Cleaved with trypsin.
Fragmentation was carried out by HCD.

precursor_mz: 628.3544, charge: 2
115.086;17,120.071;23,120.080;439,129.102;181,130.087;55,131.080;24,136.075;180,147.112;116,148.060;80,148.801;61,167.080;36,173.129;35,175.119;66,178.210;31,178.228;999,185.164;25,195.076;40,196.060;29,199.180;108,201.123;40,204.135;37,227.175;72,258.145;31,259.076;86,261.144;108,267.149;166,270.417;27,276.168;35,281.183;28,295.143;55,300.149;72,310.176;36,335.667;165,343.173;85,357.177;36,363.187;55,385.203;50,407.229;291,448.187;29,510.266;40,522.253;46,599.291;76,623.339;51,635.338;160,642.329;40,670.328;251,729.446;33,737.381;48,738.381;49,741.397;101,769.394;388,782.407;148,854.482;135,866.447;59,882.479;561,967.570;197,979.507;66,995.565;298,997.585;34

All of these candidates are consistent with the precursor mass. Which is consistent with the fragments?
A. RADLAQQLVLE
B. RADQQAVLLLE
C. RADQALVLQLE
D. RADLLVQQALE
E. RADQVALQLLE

B fits best. In terms of matched b and y ions, the counts are 4 for A, 11 for B, 4 for C, 4 for D and 5 for E.

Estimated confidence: 99%
Matched peaks:
  148.060 y1
  261.144 y2
  300.149 b5^2
  335.667 b6^2
  343.173 b3
  385.203 b7^2
  599.291 b5
  642.329 a6
  670.328 b6
  741.397 a7
  769.394 b7
  854.482 a8
  882.479 b8
  967.570 a9
  995.565 b9